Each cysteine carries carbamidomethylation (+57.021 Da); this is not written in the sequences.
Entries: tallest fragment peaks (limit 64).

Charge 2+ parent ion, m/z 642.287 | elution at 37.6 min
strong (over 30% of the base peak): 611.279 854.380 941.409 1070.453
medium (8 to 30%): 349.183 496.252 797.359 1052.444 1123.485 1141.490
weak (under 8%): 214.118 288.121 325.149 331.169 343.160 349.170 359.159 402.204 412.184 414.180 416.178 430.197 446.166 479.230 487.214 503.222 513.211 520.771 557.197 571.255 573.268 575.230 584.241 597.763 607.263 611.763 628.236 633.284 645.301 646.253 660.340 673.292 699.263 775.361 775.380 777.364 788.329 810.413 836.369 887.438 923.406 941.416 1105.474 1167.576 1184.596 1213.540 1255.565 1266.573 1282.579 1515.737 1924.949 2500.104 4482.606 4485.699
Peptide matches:
  AAAESGWDFSSR (99%)
Modifications: none
Formula: C55H78N16O20
Calculated mass: 1282.5578 Da
Matched intensity: 82%
Backbone bonds with an ion: 8 of 11
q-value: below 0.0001
Order not fixed by the main ion series: S10-R12
Assignments:
  349.183 y3 +SSR
  496.252 y4 +F
  611.279 y5 +D
  797.359 y6 +W
  854.380 y7 +G
  941.409 y8 +S
  1070.453 y9 +E
  1141.490 y10 +A
  571.255 y10(2+)
  214.118 b3 +AAA
  343.160 b4 +E
  430.197 b5 +S
  487.214 b6 +G
  673.292 b7 +W
  788.329 b8 +D
  331.169 y3-H2O
  479.230 y4-NH3
  836.369 y7-H2O
  923.406 y8-H2O
  1052.444 y9-H2O
  1123.485 y10-H2O
  597.763 y11-H2O(2+)
  325.149 b4-H2O
  412.184 b5-H2O
  645.301 a7
  633.284 precursor-H2O(2+)
  288.121 int AES
  359.159 int AAES
  446.166 int SGWD

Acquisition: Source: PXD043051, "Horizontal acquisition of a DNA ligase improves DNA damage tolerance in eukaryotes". Sample source (organism): Adineta vaga. Proteins were proteolysed with trypsin. Spectra were acquired on timsTOF Pro.